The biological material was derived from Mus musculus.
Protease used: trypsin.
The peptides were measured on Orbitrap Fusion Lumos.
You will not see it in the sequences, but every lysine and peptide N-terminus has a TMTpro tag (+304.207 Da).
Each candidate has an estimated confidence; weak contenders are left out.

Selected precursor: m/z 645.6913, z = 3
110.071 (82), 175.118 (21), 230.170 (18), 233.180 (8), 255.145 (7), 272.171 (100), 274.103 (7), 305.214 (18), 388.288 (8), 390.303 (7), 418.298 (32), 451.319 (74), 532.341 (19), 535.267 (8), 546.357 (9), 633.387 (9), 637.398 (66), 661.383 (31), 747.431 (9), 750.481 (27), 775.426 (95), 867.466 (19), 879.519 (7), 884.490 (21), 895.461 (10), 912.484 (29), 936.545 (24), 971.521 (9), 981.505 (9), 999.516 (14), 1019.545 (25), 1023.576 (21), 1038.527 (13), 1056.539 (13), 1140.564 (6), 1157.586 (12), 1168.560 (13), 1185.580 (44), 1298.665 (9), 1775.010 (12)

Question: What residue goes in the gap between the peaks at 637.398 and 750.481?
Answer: They sit 113.083 apart, and that matches leucine or isoleucine (L/I) (residue mass 113.084).

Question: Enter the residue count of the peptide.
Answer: 11 amino acid residues.

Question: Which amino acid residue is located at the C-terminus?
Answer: K = lysine.

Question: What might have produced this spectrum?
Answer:
* LNENHSGELWK [secure, 99%]

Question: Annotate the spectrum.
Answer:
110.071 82 immonium H
175.118 21 n/a
230.170 18 n/a
233.180 8 n/a
255.145 7 n/a
272.171 100 n/a
274.103 7 int(SGE)
305.214 18 cleaved tag
388.288 8 n/a
390.303 7 a1
418.298 32 b1
451.319 74 y1
532.341 19 b2
535.267 8 n/a
546.357 9 n/a
633.387 9 a3
637.398 66 y2
661.383 31 b3
747.431 9 a4
750.481 27 y3
775.426 95 b4
867.466 19 n/a
879.519 7 y4
884.490 21 a5
895.461 10 b5-NH3
912.484 29 b5
936.545 24 y5
971.521 9 a6
981.505 9 b6-H2O
999.516 14 b6
1019.545 25 n/a
1023.576 21 y6
1038.527 13 b7-H2O
1056.539 13 b7
1140.564 6 n/a
1157.586 12 a8
1168.560 13 b8-NH3
1185.580 44 b8
1298.665 9 b9
1775.010 12 n/a